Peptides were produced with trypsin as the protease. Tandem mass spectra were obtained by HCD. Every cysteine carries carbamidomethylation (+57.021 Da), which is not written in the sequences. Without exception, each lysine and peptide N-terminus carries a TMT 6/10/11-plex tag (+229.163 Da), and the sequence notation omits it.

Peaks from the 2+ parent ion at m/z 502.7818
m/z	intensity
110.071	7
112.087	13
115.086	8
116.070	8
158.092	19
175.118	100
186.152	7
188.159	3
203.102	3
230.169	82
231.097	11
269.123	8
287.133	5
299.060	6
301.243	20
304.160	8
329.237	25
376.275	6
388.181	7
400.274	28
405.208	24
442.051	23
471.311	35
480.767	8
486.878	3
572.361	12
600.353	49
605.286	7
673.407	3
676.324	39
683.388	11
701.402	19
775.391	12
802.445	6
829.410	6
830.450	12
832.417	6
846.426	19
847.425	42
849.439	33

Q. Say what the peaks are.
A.
m/z 175.12: y1
m/z 304.16: y2
m/z 405.21: y3
m/z 605.29: y5
m/z 676.32: y6
m/z 329.24: b1
m/z 400.27: b2
m/z 471.31: b3
m/z 600.35: b4
m/z 701.40: b5
m/z 830.45: b6
m/z 158.09: y1-17
m/z 287.13: y2-17
m/z 388.18: y3-17
m/z 683.39: b5-18
m/z 301.24: a1
m/z 572.36: a4
m/z 673.41: a5
m/z 802.45: a6
m/z 203.10: internal ET-28
m/z 231.10: internal ET
m/z 112.09: imm. R-17
m/z 230.17: intact tag

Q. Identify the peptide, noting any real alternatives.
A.
  VAAETER (99%)